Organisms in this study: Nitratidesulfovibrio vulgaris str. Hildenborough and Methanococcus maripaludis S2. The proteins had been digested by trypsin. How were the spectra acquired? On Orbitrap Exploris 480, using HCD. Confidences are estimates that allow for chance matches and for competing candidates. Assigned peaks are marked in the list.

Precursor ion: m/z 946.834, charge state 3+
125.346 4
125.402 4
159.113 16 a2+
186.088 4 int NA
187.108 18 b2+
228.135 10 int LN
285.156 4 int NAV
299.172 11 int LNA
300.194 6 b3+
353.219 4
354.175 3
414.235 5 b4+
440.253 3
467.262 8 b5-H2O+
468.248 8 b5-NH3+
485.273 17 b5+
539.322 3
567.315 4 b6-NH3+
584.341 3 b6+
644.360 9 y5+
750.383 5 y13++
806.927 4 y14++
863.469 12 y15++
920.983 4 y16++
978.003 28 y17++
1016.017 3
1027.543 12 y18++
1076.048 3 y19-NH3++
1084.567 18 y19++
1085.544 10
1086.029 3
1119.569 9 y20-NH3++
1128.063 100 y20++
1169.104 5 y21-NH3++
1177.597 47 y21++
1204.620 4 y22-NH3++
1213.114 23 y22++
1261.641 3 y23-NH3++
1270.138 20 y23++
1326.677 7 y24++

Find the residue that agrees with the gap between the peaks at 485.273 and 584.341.
The distance between the peaks is 99.068, which fits the residue mass of valine (V), 99.068.

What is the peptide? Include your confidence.
SVLNAVSNVNDIIAQELIGEDARNQR 0.99